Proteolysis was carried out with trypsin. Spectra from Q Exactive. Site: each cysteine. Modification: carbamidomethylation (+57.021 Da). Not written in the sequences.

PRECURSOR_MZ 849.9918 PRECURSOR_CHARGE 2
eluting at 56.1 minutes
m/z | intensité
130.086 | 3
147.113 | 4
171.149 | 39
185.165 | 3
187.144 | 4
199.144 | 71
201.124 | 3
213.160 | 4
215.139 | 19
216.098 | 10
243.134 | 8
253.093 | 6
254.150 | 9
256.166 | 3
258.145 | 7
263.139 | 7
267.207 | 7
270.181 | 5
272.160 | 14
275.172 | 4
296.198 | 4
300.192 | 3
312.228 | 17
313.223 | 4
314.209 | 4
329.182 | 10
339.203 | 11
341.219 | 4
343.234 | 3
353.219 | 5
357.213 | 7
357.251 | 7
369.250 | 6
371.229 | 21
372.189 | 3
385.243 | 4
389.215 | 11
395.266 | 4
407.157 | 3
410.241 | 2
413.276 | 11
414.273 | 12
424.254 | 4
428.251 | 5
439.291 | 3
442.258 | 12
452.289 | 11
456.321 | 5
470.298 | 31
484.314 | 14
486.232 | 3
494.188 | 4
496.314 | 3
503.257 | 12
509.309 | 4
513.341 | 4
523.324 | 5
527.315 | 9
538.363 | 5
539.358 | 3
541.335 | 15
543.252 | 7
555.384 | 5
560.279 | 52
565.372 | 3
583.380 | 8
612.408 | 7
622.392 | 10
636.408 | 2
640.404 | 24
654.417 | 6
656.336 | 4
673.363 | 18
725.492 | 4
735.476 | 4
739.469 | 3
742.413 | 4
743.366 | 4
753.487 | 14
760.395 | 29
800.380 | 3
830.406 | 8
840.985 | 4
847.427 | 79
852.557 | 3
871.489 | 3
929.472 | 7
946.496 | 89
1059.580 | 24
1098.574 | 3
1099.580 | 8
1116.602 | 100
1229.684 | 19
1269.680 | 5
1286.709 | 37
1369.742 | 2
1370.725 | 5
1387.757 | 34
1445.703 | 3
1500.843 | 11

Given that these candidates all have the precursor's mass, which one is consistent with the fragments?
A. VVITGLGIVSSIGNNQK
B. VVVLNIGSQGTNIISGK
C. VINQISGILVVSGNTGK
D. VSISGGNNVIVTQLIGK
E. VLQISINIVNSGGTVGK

VVITGLGIVSSIGNNQK, choice A.

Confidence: almost certain
Assignments: 1116.602 [y11], 946.496 [y9], 847.427 [y8], 199.144 [b2], 560.279 [y5], 171.149 [a2], 1286.709 [y13], 1387.757 [y14], 470.298 [b5], 760.395 [y7], 1059.580 [y10], 640.404 [b7], 371.229 [internal-VITG], 215.139 [internal-IT], 1229.684 [y12], 673.363 [y6], 312.228 [b3], 272.160 [internal-ITG], 753.487 [b8], 503.257 [y4], 389.215 [y3], 413.276 [b4], 452.289 [b5-H2O], 1500.843 [y15], 329.182 [internal-TGLG], 622.392 [b7-H2O], 254.150 [internal-ITG-H2O], 583.380 [b6], 830.406 [y8-NH3], 1099.580 [y11-NH3], 543.252 [y5-NH3], 357.213 [internal-GIVS], 258.145 [y2-NH3], 612.408 [a7], 929.472 [y9-NH3], 1269.680 [y13-NH3], 1370.725 [y14-NH3], 270.181 [internal-GIV], 555.384 [a6], 275.172 [y2], 187.144 [internal-IT-CO], 147.113 [y1], 743.366 [y7-NH3], 385.243 [internal-ITGL], 656.336 [y6-NH3], 213.160 [internal-VI], 314.209 [internal-VIT], 840.985 [prec-H2O(2+)], 725.492 [a8], 296.198 [internal-VIT-H2O], 735.476 [b8-H2O], 395.266 [b4-H2O], 341.219 [internal-GLGI], 852.557 [b9], 565.372 [b6-H2O], 372.189 [y3-NH3], 201.124 [internal-SI], 300.192 [internal-IVS], 185.165 [internal-VI-CO], 486.232 [y4-NH3], 130.086 [y1-NH3], 1369.742 [y14-H2O]